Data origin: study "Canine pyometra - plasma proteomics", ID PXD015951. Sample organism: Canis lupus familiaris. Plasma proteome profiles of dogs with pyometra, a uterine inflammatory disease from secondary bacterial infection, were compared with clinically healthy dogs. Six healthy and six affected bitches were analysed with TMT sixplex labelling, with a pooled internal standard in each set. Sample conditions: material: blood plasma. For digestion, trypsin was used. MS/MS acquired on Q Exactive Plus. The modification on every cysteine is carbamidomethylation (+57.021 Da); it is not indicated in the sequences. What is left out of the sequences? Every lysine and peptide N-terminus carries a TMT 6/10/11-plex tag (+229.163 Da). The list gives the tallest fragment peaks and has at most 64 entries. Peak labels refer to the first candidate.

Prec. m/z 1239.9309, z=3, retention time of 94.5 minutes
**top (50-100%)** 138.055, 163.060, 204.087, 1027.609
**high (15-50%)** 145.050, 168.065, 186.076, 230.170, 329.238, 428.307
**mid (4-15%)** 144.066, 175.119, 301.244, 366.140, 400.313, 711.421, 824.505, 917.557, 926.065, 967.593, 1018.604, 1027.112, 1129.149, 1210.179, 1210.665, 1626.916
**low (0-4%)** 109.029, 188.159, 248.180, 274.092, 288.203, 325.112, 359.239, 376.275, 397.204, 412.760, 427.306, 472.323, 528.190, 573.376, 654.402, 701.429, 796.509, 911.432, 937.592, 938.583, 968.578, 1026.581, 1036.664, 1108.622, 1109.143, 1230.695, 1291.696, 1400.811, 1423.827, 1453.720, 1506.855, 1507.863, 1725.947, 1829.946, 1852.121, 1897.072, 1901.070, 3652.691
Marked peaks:
| m/z | ion |
|---|---|
| 175.119 | y1 |
| 288.203 | y2 |
| 359.239 | y3 |
| 472.323 | y4 |
| 573.376 | y5 |
| 701.429 | y6 |
| 1423.827 | y13 |
| 329.238 | b1 |
| 428.307 | b2 |
| 654.402 | b4 |
| 711.421 | b5 |
| 824.505 | b6 |
| 937.592 | b7 |
| 1036.664 | b8 |
| 301.244 | a1 |
| 400.313 | a2 |
| 796.509 | a6 |
| 138.055 | ox HexNAc fragment |
| 144.066 | ox HexNAc fragment |
| 168.065 | ox HexNAc-2H2O |
| 186.076 | ox HexNAc-H2O |
| 204.087 | ox HexNAc |
| 366.140 | ox HexHexNAc |
| 528.190 | ox Hex2HexNAc |
| 926.065 | Y0^2+ |
| 1129.149 | Y2^2+ |
| 1210.179 | Y3^2+ |
| 230.170 | intact tag |
Sequence: VVPEGILVN(+1864.63)QTLAIR with an M+2 precursor
Confidence in the match: 0.90
Calculated mass: 3714.7534 Da; Intensity explained: 63%; Cleavages seen: 13 of 14; Protein: Complement C3 (C3, A0A8C0NYP3); Protein positions: 981-995; Protein's organism: Canis lupus; Observed mass: 3716.771 Da (M+2 peak); Order not fixed by the main ion series: P3-E4